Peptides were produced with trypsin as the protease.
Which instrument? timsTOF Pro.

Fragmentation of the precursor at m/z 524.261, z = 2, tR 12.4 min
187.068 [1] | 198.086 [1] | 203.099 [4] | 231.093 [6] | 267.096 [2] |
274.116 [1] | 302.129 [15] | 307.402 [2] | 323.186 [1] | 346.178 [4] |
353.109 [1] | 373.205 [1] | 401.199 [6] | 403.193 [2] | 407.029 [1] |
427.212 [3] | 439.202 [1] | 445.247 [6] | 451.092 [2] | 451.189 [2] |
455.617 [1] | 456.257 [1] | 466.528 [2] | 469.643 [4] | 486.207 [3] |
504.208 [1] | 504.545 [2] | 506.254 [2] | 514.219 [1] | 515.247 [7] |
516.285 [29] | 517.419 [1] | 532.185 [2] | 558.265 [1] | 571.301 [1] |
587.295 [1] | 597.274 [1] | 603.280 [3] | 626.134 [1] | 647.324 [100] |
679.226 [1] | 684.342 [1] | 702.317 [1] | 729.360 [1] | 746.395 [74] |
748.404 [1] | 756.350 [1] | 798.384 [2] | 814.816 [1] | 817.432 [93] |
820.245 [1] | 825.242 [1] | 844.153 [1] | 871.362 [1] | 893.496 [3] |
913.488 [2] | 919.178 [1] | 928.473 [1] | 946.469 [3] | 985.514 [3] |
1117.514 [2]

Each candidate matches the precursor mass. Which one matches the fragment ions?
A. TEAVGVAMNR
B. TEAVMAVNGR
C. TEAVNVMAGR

Option B.

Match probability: 99%
Peak identities: 346.178 (y3 +NGR), 445.247 (y4 +V), 516.285 (y5 +A), 647.324 (y6 +M), 746.395 (y7 +V), 817.432 (y8 +A), 946.469 (y9 +E), 231.093 (b2 +TE), 302.129 (b3 +A), 401.199 (b4 +V), 603.280 (b6 +MA), 729.360 (y7-NH3), 928.473 (y9-H2O), 514.219 (b5-H2O), 684.342 (b7-H2O), 798.384 (b8-H2O), 203.099 (a2), 373.205 (a4), 515.247 (precursor-H2O++)